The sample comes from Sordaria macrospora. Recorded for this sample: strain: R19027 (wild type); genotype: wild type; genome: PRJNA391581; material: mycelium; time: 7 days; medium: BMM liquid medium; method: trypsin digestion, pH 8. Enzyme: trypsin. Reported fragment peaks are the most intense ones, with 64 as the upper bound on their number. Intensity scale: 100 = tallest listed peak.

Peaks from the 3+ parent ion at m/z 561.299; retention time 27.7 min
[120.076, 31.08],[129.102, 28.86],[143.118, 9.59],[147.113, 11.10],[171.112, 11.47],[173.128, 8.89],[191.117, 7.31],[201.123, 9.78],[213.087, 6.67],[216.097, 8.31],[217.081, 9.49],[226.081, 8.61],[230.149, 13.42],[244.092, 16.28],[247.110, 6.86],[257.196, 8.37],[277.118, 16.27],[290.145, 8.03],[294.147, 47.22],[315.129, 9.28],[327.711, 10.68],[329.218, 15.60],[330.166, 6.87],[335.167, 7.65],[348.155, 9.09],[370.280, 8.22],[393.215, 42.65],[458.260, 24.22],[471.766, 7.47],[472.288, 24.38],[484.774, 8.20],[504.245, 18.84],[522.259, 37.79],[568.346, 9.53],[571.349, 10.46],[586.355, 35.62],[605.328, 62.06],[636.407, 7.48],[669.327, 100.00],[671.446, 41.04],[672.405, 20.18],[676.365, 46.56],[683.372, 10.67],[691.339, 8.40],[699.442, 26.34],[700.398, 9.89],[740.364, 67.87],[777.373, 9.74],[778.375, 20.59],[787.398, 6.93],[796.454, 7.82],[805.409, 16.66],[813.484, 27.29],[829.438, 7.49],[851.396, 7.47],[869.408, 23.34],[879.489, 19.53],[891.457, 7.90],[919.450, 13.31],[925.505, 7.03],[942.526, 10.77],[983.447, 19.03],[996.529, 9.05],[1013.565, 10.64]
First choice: KKLSEINEAFEVM(ox)K [0.99]
Bond coverage: 11 of 13
Protein match: S-(hydroxymethyl)glutathione dehydrogenase (SMACR_06557, A0A8S8ZYN4)
Position in protein: 355-368
Organism: Sordaria macrospora
What each peak is: 147.113 is y1; 294.147 is y2; 393.215 is y3; 522.259 is y4; 669.327 is y5; 335.167 is y5 2+; 740.364 is y6; 869.408 is y7; 983.447 is y8; 257.196 is b2; 129.102 is b2 2+; 370.280 is b3; 586.355 is b5; 699.442 is b6; 813.484 is b7; 942.526 is b8; 471.766 is b8 2+; 1013.565 is b9; 230.149 is y2-CH4SO; 277.118 is y2-NH3; 329.218 is y3-CH4SO; 458.260 is y4-CH4SO; 504.245 is y4-H2O; 605.328 is y5-CH4SO; 676.365 is y6-CH4SO; 805.409 is y7-CH4SO; 851.396 is y7-H2O; 919.450 is y8-CH4SO; 568.346 is b5-H2O; 796.454 is b7-NH3; 925.505 is b8-NH3; 996.529 is b9-NH3; 671.446 is a6; 173.128 is internal LS-CO; 201.123 is internal LS; 216.097 is internal NE-CO; 217.081 is internal SE; 226.081 is internal NE-H2O; 244.092 is internal NE; 247.110 is internal VM(ox); 315.129 is internal NEA; 330.166 is internal LSE; 348.155 is internal EAF